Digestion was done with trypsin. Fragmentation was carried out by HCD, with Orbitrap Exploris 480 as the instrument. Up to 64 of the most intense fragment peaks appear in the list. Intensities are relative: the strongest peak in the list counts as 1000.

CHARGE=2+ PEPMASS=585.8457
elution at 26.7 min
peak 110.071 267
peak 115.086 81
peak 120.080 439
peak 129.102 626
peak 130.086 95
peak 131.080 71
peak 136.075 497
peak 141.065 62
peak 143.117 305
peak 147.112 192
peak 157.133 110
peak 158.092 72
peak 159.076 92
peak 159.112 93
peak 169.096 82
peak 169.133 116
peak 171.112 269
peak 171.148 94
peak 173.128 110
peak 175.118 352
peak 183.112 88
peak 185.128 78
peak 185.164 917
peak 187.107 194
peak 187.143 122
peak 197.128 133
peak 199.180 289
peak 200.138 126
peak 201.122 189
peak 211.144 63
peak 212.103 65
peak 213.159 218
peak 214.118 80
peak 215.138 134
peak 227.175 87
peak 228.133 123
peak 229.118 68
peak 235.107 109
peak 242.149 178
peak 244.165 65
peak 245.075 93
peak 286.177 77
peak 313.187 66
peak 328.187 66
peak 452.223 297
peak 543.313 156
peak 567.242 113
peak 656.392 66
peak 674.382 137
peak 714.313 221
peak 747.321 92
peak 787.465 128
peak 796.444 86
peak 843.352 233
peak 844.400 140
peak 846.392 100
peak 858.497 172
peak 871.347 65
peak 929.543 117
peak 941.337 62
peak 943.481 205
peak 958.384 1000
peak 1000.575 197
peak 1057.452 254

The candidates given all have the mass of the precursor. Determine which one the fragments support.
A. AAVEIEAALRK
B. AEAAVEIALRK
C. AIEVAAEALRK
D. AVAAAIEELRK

D = AVAAAIEELRK. Count of matched b and y ions: 3 for A, 1 for B, 2 for C and 9 for D.

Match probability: 99%
Marked peaks: y1-H2O (129.10), a2 (143.12), b2 (171.11), y9 (1000.58), y1 (147.11), b3 (242.15), y7 (858.50), y5 (674.38), y6 (787.47), y8 (929.54), y1-NH3 (130.09), b4 (313.19)